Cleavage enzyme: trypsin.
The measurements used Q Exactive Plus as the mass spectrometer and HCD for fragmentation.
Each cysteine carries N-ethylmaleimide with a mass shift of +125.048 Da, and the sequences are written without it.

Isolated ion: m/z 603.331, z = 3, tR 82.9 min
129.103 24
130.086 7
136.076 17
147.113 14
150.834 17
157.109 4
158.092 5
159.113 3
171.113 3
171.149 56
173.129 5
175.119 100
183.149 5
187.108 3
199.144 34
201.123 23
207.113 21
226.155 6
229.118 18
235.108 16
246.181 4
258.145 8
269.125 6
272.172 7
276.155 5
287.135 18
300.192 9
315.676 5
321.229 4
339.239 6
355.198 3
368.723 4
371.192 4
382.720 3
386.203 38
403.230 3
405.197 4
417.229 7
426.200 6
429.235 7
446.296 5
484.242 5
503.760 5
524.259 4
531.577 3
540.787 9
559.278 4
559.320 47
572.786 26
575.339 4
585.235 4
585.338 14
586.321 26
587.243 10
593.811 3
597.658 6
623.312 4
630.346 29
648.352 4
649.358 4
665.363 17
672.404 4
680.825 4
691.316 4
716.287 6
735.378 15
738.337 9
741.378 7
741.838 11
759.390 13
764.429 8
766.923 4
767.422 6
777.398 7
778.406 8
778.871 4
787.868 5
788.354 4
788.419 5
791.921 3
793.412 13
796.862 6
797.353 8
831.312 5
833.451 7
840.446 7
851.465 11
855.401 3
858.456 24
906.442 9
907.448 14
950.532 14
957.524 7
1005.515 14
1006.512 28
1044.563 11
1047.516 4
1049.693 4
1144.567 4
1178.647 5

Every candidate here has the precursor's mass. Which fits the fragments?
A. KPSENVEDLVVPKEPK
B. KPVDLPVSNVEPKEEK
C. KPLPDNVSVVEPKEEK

The answer is C. The b and y ion matches total 5 for A, 13 for B and 21 for C.

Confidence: secure, 99%
Fragment annotation: 129.103 y1-H2O, 130.086 y1-NH3, 147.113 y1, 226.155 b2, 258.145 y2-H2O, 276.155 y2, 315.676 y5^2+, 321.229 b3-H2O, 339.239 b3, 355.198 internal EPK, 371.192 y6-H2O^2+, 382.720 b7^2+, 405.197 y3, 417.229 b8-H2O^2+, 426.200 internal PDNV, 484.242 internal EPKE, 597.658 p-NH3^3+, 630.346 y5, 665.363 b6, 735.378 y13^2+, 741.378 y6-H2O, 759.390 y6, 764.429 b7, 766.923 b14^2+, 767.422 b14^2+ 13C, 791.921 y14^2+, 833.451 b8-H2O, 840.446 y15^2+, 851.465 b8, 858.456 y7, 950.532 b9, 957.524 y8, 1044.563 y9, 1178.647 b11